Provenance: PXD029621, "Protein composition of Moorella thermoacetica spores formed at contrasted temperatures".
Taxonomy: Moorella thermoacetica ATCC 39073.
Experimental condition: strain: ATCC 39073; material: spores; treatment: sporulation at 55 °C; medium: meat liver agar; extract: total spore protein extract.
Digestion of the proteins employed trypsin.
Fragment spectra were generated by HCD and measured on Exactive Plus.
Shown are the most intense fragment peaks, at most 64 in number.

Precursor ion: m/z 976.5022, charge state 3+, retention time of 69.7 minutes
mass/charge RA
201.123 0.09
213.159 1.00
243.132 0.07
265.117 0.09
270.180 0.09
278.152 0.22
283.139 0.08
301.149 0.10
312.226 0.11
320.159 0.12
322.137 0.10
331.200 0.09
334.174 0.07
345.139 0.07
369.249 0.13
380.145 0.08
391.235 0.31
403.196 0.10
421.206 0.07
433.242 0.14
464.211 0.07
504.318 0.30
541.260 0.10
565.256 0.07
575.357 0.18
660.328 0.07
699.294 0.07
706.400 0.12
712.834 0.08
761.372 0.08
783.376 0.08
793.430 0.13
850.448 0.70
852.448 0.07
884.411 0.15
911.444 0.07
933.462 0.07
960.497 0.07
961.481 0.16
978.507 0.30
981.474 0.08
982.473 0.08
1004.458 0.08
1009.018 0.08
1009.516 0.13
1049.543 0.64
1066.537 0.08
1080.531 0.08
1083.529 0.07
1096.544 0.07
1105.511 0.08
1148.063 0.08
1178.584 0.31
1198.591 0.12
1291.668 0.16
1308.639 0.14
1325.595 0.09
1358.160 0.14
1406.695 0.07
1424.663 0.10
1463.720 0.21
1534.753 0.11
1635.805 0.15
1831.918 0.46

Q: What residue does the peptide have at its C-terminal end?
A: K, that is, lysine.

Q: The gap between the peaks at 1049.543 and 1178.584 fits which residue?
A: The spacing of 129.041 matches glutamate (E), whose residue mass is 129.043.

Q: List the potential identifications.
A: IVVGYTYDGKPVTAGDLEAQGSMALLMK
ID confidence: confident
Not ruled out: -

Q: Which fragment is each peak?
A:
ion	m/z
internal-VT	201.123
b2+	213.159
internal-LE	243.132
internal-YT	265.117
y2+	278.152
internal-DGK	301.149
b3+	312.226
internal-VGY	320.159
internal-GYT	322.137
internal-TAGD	345.139
b4+	369.249
internal-TYD	380.145
y3+	391.235
internal-VGYT	421.206
internal-YDGK	464.211
y4+	504.318
internal-PVTAGD	541.260
y5+	575.357
y6+	706.400
y7+	793.430
y8+	850.448
b8+	911.444
y9-H2O+	960.497
y9-NH3+	961.481
y9+	978.507
y20++	1009.018
y20++ iso1	1009.516
y10+	1049.543
y21++	1066.537
y22++	1148.063
y11+	1178.584
y23++	1198.591
y12+	1291.668
y25++	1308.639
y26++	1358.160
y13+	1406.695
y14+	1463.720
y15+	1534.753
y16+	1635.805
y18+	1831.918

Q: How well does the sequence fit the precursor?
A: Calculation gives m/z 976.5013, hence an error of +0.9 ppm.

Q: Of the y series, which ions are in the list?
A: y2, y3, y4, y5, y6, y7, y8, y9, y10, y11, y12, y13, y14, y15, y16, y18, y20, y21, y22, y23, y25 and y26.

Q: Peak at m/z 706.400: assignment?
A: That's y6+ at m/z 706.400, in other words the last 6 residues (MALLMK), charge 1+.